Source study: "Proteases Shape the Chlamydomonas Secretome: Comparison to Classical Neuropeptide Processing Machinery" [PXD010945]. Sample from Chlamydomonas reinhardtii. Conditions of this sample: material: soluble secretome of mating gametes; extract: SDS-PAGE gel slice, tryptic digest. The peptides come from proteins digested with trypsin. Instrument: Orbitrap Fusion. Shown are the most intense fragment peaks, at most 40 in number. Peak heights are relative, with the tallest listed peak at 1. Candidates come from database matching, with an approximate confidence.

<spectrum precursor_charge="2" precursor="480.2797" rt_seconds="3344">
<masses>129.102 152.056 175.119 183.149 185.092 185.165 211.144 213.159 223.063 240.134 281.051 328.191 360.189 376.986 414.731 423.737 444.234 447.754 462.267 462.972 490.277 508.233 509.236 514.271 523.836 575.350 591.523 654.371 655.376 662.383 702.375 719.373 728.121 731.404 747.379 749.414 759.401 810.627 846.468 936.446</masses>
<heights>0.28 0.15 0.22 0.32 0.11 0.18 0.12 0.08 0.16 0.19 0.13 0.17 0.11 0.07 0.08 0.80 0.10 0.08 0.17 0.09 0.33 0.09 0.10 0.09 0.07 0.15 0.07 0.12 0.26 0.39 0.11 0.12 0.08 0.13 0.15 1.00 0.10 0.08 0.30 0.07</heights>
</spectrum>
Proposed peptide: LPSSLTSVR - high
Molecular formula: C41H74N12O14
Theoretical neutral mass: 958.5447 Da
Error: +0.1 ppm
Source protein: FAP133 (DIC5, H6UI23)
Species: Chlamydomonas reinhardtii
Observed mass: 958.545 Da
Order not shown by the fragments: T6-V8
Fragment ions:
749.414 y7
423.737 y8 2+
662.383 y6
183.149 a2
846.468 y8
175.119 y1
462.267 y4
575.350 y5
731.404 y7-H2O
211.144 b2
185.092 int(PS)
414.731 y8-H2O 2+